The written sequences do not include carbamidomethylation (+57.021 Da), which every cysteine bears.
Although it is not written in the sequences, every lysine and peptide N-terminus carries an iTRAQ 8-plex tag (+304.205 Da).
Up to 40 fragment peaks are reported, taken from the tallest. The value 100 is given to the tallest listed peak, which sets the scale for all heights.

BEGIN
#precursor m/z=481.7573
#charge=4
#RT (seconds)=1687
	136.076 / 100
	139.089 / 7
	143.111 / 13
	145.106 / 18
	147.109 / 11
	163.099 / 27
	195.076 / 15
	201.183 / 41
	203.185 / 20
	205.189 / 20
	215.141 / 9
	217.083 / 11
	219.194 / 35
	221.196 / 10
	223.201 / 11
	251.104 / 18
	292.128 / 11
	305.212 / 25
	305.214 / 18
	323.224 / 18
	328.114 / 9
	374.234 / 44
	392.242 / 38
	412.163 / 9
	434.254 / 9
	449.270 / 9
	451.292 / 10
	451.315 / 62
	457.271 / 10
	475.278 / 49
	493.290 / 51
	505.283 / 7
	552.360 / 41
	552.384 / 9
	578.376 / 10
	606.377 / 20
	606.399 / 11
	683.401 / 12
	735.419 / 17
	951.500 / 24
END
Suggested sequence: SIDPTDSTNTHK
Match confidence: low, 60%
Close rivals: other (low, 40%)
Observed mass: 1923.000 Da
Matched peaks: 305.21 (tag ion), 392.24 (b1), 451.32 (y1)

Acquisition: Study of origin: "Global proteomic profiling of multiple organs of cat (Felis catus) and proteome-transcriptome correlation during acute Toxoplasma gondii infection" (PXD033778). Sample source (organism): Felis catus. Conditions of this sample: time: 7 days post-infection. Enzyme used for proteolysis: trypsin. Recorded on TripleTOF 5600.